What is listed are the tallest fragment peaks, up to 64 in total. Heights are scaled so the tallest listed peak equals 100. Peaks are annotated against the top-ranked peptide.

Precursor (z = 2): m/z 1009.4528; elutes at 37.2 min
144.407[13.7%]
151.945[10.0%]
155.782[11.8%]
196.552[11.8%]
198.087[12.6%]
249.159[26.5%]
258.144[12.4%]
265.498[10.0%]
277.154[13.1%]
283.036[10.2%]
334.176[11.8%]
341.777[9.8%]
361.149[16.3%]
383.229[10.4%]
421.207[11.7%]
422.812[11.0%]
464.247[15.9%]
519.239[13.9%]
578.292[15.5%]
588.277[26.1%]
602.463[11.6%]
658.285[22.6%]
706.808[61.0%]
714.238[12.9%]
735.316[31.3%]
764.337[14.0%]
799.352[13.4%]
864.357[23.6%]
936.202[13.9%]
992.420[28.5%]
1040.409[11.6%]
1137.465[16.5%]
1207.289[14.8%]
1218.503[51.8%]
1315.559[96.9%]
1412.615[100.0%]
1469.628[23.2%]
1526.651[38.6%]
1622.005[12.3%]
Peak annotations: y4 519.24 | y6 735.32 | y7 864.36 | y9 992.42 | y11 1218.50 | y12 1315.56 | y12^2 658.29 | y13 1412.62 | y13^2 706.81 | y14 1469.63 | y15 1526.65 | y16^2 799.35 | b2 277.15 | b3 334.18 | b4 421.21 | y2-18 258.14 | b7-18 588.28 | a2 249.16
Best candidate: LYGSAGGPPPEGAESEQDEK
Estimated probability: 0.99
Not ruled out: nothing close
Modifications: none
Elemental formula: C85H128N22O35
Calculated monoisotopic mass: 2016.8912 Da
Mass error: -0.1 ppm
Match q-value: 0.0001
Protein: Endoplasmic reticulum chaperone BIP (HSPA5, A0A671V0X6)
Neutral mass: 2016.891 Da
Order not fixed by the main ion series: L1-Y2, P10-E11, G12-A13, S15-E16, Q17-K20

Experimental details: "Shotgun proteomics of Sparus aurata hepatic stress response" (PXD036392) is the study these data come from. The sample material stems from Sparus aurata. Peptides were generated by digestion with trypsin. Note that the instrument was Q Exactive.